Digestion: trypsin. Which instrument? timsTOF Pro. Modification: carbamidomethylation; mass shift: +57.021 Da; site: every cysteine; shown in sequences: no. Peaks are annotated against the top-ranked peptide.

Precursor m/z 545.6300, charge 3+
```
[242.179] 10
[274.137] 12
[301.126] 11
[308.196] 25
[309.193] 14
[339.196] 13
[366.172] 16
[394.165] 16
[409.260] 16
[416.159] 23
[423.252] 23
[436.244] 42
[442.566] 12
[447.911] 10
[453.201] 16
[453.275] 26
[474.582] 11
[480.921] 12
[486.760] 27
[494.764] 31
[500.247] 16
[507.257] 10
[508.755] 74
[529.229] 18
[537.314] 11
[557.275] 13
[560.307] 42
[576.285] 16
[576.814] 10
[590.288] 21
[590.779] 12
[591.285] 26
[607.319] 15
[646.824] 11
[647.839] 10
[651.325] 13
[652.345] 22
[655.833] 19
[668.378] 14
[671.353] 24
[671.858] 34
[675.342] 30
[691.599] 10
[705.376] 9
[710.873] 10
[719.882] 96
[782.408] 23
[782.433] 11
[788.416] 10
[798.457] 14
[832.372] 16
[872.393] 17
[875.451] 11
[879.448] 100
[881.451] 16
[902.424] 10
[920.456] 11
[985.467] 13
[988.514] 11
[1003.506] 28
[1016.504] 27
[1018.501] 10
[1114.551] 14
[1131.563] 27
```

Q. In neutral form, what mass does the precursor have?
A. The expression (m/z − 1.00728) × 3 evaluates to 1633.868 Da.

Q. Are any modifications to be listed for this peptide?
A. Modifications to report: none.

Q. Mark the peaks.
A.
y3	423.252
y4	560.307
y5	675.342
y6	788.416
y7	875.451
y8	1003.506
y9	1131.563
y11++	671.353
y12++	719.882
y9-NH3	1114.551
y9-H2O++	557.275
y12-H2O++	710.873
internal PLQ	339.196
internal LDH	366.172
internal SLDH	453.201
y11++ M+1	671.858

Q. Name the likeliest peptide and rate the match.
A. PVPPLQQSLDHYLK
Conf.: high
Also possible: none found